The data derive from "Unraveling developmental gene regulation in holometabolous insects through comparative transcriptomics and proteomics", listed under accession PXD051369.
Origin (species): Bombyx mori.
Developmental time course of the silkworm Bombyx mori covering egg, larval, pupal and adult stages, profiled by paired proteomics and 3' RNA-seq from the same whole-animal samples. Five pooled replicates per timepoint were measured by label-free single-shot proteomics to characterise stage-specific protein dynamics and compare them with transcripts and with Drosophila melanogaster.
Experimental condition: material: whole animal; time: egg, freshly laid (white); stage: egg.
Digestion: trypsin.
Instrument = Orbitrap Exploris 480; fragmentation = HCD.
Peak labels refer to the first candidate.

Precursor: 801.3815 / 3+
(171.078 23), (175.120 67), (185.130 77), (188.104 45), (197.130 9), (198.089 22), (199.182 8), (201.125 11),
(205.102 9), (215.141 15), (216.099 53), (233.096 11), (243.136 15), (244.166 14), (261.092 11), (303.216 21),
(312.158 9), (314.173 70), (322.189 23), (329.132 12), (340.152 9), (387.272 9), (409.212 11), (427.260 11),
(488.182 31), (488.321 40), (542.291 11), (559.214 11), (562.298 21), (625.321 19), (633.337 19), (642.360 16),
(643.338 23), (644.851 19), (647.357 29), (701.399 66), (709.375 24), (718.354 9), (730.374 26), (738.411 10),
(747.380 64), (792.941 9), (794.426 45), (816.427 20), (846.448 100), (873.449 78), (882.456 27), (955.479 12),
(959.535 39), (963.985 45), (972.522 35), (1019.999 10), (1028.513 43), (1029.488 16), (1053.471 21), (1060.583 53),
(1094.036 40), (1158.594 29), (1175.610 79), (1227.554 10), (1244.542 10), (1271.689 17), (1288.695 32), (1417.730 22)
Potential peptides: no peptide assigned